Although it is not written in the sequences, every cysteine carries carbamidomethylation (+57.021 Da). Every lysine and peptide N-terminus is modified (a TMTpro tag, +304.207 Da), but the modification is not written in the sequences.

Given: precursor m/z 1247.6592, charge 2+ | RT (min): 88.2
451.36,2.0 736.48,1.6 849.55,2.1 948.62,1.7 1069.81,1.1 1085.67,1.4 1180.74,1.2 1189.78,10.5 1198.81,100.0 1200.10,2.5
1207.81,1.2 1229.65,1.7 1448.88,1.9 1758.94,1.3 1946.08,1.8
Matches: {"S(ph)LSTSGESLYHVLGLDK": "25%", "SLS(ph)TSGESLYHVLGLDK": "25%", "SLSTS(ph)GESLYHVLGLDK": "20%", "SLST(ph)SGESLYHVLGLDK": "15%"}
The peaks do not settle the modification site.
Observed mass: 2493.304 Da
Annotated peaks (first sequence): 451.36 y1 | 736.48 y4 | 849.55 y5 | 1085.67 y7 | 1758.94 b13 | 1946.08 b16-H3PO4 | 1198.81 precursor-H3PO4 2+

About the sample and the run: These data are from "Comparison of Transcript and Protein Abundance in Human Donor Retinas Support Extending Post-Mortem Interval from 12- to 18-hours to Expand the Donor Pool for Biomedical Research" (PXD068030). This one is from Homo sapiens. Cleavage enzyme: trypsin. The peptide ions were fragmented by CID; the mass spectrometer was Orbitrap Eclipse. Fragment tolerance: 0.5 m/z.